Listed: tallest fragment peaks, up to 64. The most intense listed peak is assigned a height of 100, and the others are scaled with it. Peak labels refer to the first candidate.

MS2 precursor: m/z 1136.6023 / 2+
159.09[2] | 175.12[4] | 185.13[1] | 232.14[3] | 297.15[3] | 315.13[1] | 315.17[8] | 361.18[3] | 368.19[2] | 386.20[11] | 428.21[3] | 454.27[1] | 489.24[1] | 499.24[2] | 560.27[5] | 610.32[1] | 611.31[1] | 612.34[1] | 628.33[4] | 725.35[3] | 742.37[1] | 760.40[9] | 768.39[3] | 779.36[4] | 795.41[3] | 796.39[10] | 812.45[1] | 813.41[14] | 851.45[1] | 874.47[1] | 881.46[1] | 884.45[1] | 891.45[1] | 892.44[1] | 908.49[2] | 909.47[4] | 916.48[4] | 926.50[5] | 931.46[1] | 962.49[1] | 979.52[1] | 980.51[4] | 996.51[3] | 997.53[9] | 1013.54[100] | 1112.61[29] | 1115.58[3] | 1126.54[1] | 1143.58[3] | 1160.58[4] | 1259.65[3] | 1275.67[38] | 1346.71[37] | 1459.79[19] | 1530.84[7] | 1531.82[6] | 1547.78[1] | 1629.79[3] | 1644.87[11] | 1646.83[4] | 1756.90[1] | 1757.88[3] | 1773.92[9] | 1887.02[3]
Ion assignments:
  175.12 y1
  185.13 internal-LA
  297.15 b3-H2O
  315.13 internal-ENA
  315.17 b3
  361.18 y3
  368.19 b4-H2O
  386.20 b4
  428.21 internal-ALEN
  454.27 internal-PGVTV
  489.24 y4
  560.27 y5
  610.32 b6-H2O
  611.31 b6-NH3
  628.33 b6
  725.35 b7-NH3
  742.37 b7
  760.40 y7
  796.39 b8-NH3
  813.41 b8
  908.49 b9-H2O
  909.47 b9-NH3
  916.48 y9
  926.50 b9
  979.52 y19(2+)
  980.51 b10-NH3
  996.51 y10-NH3
  997.53 b10
  1013.54 y10
  1112.61 y11
  1143.58 b11-NH3
  1160.58 b11
  1275.67 y12
  1346.71 y13
  1459.79 y14
  1530.84 y15
  1644.87 y16
  1756.90 y17-NH3
  1773.92 y17
  1887.02 y18
Best candidate: NSLALENALAYVPGVTVAQGER
Probability: 99%
PTMs: none
Calculated monoisotopic mass: 2271.1859 Da
Matched intensity: 88%
Stretches of unproven order: N1-L3, G14-V15, T16-V17, G20-E21

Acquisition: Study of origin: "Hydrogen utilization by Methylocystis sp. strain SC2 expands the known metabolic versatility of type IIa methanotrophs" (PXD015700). The sample comes from Methylocystis hydrogenophila. Experimental condition: strain: SC2; material: cells. Proteins were cut into peptides with trypsin. Mass spectrometer: Q Exactive.